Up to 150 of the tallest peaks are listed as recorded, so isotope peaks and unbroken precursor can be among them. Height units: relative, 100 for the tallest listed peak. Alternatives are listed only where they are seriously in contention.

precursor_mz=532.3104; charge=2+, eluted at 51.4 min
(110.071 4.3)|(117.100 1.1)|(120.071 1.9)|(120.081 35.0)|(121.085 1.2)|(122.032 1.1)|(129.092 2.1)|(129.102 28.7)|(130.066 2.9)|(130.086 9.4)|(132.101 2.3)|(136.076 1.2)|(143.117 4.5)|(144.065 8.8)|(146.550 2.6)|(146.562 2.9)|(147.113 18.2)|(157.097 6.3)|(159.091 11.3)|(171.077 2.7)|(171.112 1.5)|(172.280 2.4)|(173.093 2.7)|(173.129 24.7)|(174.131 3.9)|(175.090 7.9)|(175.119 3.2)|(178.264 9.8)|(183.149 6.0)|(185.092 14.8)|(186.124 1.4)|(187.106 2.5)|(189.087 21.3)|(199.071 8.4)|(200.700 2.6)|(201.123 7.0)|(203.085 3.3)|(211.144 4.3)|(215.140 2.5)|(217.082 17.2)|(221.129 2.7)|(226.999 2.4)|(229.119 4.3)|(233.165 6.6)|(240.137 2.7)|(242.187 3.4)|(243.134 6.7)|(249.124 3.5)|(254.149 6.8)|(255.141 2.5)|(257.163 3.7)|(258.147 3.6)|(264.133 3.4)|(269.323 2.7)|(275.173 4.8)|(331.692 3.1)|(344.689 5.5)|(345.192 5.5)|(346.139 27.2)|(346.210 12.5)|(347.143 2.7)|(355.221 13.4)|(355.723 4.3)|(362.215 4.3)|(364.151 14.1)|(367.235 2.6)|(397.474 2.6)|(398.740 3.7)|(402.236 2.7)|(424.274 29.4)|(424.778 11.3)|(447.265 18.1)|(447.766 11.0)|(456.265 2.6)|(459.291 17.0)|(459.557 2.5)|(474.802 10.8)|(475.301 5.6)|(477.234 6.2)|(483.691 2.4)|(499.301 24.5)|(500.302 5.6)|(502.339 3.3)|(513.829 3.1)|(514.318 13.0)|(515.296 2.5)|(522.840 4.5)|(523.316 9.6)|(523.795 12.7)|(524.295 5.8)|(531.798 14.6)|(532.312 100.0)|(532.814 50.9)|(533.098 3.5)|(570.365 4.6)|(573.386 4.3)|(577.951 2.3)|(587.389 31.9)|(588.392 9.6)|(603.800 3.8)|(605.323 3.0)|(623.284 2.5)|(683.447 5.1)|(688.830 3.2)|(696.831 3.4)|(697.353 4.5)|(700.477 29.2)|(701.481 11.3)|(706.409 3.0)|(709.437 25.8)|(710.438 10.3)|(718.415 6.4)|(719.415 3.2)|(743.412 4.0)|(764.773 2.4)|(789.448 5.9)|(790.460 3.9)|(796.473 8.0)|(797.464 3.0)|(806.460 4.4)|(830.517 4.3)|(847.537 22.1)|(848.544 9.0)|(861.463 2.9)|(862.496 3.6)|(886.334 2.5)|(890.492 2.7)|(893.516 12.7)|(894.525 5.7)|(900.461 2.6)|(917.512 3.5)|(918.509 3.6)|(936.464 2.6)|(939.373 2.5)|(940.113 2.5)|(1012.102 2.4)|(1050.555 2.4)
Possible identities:
- DTFIKIAQK - 99%
Formula: C49H82N12O14; Explained intensity: 57%; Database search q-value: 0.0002; Source protein: Exportin-1 (XPO1, O14980); Taxon: Homo sapiens; Order taken from the database: none
Identified fragments: 532.312: precursor^2+ | 532.814: precursor^2+ 13C | 120.081: F immonium | 587.389: y(5) | 424.274: y(7)^2+ | 700.477: y(6) | 129.102: y(1)-H2O | 346.139: b(3)-H2O | 847.537: y(7) | 189.087: a(2) | 147.113: y(1) | 217.082: b(2) | 459.291: y(4) | 364.151: b(3) | 523.795: precursor-NH3^2+ | 346.210: y(3) | 701.481: y(6) 13C | 424.778: y(7)^2+ 13C | 474.802: y(8)^2+ | 588.392: y(5) 13C | 523.316: precursor-H2O^2+ | 130.086: y(1)-NH3 | 848.544: y(7) 13C | 199.071: b(2)-H2O | 718.415: b(6) | 477.234: b(4) | 789.448: b(7) | 524.295: precursor-NH3^2+ 13C | 475.301: y(8)^2+ 13C | 683.447: y(6)-NH3 | 275.173: y(2) | 570.365: y(5)-NH3 | 830.517: y(7)-NH3 | 257.163: y(2)-H2O | 258.147: y(2)-NH3 | 918.509: b(8) 13C | 249.124: int TF | 917.512: b(8) | 242.187: int IK | 502.339: int FIKI | 719.415: b(6) 13C | 605.323: b(5) | 221.129: int TF-CO | 347.143: b(3)-H2O 13C | 121.085: F immonium 13C

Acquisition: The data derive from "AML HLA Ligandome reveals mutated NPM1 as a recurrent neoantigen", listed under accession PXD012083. The sample was sourced from Homo sapiens. Sample details: clinical group: acute myeloid leukemia; extract: HLA-bound peptides (immunoprecipitation). No protease step here; the peptides were measured undigested. These are HCD spectra.